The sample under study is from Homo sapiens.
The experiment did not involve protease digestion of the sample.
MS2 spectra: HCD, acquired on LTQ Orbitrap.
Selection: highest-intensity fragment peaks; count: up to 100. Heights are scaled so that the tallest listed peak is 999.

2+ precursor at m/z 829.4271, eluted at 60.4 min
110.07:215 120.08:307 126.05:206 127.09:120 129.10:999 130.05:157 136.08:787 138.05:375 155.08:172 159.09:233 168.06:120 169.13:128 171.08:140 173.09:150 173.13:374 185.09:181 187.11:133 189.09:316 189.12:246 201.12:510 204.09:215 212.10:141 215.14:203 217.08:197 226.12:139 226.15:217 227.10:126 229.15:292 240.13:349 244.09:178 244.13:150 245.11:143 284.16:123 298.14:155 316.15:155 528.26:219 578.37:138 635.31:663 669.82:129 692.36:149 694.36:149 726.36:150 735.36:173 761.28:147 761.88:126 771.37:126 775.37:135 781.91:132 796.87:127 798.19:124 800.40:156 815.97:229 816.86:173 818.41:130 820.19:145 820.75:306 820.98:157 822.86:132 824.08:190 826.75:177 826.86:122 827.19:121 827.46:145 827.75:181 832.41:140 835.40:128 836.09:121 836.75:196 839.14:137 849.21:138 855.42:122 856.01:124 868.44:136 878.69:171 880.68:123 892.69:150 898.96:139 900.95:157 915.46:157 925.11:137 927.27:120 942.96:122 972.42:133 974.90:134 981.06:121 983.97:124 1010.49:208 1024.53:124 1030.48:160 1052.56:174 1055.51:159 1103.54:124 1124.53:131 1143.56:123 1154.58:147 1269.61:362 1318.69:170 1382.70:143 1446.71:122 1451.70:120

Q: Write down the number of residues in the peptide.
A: Its length is 15 residues.

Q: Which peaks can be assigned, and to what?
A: {"189.12": "y2 +LG", "240.13": "b2 +[Gln->pyro-Glu]-QK", "578.37": "b5 +PKI", "1055.51": "b9", "528.26": "b9^2+", "1154.58": "b10 +V", "1269.61": "b11 +D", "635.31": "b11^2+", "1382.70": "b12 +L", "735.36": "b13^2+ +S", "1318.69": "b12-CH4SO", "1451.70": "b13-H2O", "726.36": "b13-H2O^2+"}

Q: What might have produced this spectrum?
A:
1) [Gln->pyro-Glu]-QKPKISM[Oxidation]QDVDLSLG	99%

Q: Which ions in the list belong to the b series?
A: b2, b5, b9, b10, b11, b12 and b13.

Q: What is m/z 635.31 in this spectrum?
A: The signal at m/z 635.31 corresponds to b11^2+, namely the first 11 residues (QKPKISMQDVD), charge 2+.

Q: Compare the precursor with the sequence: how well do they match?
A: m/z calculated: 829.4269. Resulting error: +0.2 ppm.